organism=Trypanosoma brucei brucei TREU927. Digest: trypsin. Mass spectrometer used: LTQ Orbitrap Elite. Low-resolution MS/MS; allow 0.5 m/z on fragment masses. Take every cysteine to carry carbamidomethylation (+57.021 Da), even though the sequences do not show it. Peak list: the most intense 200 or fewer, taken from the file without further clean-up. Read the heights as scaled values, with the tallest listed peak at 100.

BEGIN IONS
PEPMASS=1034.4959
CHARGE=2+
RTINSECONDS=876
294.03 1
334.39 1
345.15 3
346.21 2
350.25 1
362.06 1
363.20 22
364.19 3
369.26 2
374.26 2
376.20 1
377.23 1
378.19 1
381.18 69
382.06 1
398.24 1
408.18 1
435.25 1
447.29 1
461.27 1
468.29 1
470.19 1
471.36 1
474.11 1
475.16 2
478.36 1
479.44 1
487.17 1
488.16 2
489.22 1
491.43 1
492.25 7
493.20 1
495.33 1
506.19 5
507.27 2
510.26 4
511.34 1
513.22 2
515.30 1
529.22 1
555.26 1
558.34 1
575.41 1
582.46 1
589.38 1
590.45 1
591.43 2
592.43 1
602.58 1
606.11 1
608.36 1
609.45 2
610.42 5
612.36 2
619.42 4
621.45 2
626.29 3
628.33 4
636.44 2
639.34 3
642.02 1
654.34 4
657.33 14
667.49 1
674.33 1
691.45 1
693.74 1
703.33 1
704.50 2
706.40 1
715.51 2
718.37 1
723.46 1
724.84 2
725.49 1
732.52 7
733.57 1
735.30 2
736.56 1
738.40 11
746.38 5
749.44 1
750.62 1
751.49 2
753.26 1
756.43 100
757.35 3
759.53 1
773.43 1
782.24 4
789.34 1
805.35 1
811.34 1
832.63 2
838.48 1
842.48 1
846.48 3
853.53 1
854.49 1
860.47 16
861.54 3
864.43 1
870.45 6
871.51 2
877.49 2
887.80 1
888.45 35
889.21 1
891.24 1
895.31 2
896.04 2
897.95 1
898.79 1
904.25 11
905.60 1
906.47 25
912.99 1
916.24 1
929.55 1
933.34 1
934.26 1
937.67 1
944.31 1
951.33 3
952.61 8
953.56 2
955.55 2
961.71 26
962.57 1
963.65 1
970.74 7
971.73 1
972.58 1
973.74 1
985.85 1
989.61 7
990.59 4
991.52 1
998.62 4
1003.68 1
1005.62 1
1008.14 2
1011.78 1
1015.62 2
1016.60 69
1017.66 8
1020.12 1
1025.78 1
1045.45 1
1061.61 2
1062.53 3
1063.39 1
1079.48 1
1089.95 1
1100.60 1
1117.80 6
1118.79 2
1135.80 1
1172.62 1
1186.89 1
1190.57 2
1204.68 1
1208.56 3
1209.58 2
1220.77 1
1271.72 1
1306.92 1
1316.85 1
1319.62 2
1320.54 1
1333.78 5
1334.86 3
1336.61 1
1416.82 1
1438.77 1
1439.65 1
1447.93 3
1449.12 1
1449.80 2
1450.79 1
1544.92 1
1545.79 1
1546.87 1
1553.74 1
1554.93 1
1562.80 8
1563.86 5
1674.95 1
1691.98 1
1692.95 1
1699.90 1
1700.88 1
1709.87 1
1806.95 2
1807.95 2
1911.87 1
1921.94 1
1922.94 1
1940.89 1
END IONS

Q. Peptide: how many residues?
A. Peptide length = 17 residues.

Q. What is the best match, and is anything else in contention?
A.
  RLVHLLQEQSENDEDDK - 98%

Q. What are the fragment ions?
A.
- b16²⁺, 961.71
- b7, 860.47
- b15²⁺, 904.25
- b6, 732.52
- b8, 989.61
- b9, 1117.80
- y4, 506.19
- b11, 1333.78
- b8+i, 990.59
- b5, 619.42
- y10, 1208.56
- b11+i, 1334.86
- y8, 951.33
- y9-NH3, 1062.53
- b12, 1447.93
- b7+i, 861.54
- y6, 735.30
- b3, 369.26
- y11-NH3, 1319.62
- y10-H2O, 1190.57
- a7, 832.63
- y4+i, 507.27
- b9+i, 1118.79
- y10+i, 1209.58
- b6+i, 733.57
- b12+i, 1449.12
- y9-NH3+i, 1063.39
- y11-NH3+i, 1320.54

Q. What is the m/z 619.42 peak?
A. At m/z 619.42: b5, corresponding to the first 5 residues (RLVHL), charge 1+.

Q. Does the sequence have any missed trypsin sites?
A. 1 left uncut: after R1.

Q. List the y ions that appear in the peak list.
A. y4, y6, y8 and y10.